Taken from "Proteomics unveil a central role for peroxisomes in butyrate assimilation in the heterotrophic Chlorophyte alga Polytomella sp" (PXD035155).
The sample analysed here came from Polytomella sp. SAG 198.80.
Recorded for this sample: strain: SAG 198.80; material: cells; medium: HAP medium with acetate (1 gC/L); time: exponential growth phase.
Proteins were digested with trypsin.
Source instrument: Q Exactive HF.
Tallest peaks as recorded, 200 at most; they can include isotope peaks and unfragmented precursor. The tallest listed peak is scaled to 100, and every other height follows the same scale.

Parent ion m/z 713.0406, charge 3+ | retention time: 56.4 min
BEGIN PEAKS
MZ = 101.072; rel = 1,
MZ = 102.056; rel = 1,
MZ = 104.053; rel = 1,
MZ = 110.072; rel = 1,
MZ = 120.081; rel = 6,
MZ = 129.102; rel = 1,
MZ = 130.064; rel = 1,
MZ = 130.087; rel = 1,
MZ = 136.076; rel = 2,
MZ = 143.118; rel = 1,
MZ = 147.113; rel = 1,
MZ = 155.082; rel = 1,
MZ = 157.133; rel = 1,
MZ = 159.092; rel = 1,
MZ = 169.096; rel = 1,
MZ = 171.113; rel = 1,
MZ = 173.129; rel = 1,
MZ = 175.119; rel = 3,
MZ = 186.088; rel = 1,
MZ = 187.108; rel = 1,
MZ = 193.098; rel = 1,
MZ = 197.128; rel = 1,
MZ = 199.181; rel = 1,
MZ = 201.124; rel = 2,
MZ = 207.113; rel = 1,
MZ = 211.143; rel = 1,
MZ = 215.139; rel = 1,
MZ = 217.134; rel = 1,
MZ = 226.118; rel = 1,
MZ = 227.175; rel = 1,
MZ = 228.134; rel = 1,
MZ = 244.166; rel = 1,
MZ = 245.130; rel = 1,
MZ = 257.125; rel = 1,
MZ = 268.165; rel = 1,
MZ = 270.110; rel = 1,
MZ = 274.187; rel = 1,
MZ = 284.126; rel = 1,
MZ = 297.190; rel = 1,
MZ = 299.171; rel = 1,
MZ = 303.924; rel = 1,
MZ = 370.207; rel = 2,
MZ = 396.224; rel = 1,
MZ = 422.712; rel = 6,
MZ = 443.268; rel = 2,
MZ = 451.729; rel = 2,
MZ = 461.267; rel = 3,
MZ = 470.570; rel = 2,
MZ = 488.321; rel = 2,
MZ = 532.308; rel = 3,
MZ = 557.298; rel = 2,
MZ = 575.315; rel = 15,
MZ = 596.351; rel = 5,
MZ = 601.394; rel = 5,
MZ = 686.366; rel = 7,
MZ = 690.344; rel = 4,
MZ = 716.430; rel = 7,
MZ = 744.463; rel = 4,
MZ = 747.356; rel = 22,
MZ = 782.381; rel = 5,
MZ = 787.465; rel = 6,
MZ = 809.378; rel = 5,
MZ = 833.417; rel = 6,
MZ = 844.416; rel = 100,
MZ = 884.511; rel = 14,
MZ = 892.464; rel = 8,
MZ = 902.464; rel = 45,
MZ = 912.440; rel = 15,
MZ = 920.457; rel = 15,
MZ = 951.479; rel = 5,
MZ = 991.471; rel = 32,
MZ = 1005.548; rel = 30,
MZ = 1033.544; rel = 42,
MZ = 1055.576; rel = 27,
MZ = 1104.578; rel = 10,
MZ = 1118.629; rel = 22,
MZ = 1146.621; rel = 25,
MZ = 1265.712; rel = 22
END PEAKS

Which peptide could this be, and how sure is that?
IREVGMFSLLFPGDASLER
Conf.: very high, 99%

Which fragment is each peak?
y1 +R = 175.119 | y5 = 575.315 | y6 +D = 690.344 | y7 +G = 747.356 | y8 +P = 844.416 | y8 2+ = 422.712 | y9 +F = 991.471 | y10 +L = 1104.578 | b6 = 686.366 | b7 +F = 833.417 | b8 +S = 920.457 | b9 +L = 1033.544 | b10 +L = 1146.621 | y5-H2O = 557.298 | b8-H2O = 902.464 | b8-H2O 2+ = 451.729 | a9 = 1005.548 | int PG = 155.082 | int SL-CO = 173.129 | int LL-CO = 199.181 | int SL = 201.124 | int FP-CO = 217.134 | int LL = 227.175 | int FP = 245.130 | int PGD = 270.110 | imm E = 102.056 | imm M = 104.053 | imm F = 120.081
Likely co-fragmented peptide: AGAGLAAGAVGALVGNPADLSLIR (3+), giving b4 = 257.125 | b5 = 370.207 | y4 = 488.321 | y6 = 716.430 | y7 = 787.465